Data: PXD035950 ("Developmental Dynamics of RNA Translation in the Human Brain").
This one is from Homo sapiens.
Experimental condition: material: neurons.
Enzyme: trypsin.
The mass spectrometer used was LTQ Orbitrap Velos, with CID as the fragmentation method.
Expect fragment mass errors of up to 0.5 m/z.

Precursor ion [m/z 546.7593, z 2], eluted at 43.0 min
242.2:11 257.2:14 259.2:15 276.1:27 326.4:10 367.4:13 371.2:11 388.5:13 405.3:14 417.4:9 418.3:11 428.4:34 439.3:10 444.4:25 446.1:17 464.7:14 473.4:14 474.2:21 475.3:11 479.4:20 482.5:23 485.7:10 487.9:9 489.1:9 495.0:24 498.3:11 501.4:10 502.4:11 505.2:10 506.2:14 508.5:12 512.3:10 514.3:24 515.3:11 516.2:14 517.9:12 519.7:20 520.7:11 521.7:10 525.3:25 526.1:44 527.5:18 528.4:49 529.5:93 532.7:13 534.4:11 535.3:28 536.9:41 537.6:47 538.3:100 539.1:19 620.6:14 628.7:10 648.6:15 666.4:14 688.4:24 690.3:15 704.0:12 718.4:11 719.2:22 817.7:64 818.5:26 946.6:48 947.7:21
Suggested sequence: FQEYHIQQ
How sure: 0.99
Mods: none | Chemical formula: C50H69N13O15 | Theoretical neutral mass: 1091.5036 Da | Bond coverage: 4 of 7 | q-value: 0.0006 | From protein: Mitochondrial import inner membrane translocase subunit Tim9 (TIMM9, Q9Y5J7) | Location: 67-74 | Observed mass: 1091.504 Da | Cleavage: one end was not made by the enzyme | Stretches of unproven order: F1-Q2, H5-Q7
Labelled peaks:
- 257.2: y2-18
- 259.2: b2-17
- 276.1: b2
- 405.3: b3
- 525.3: y4
- 537.6: p-18^2+
- 688.4: y5
- 817.7: y6
- 946.6: b7
- 947.7: b7 13C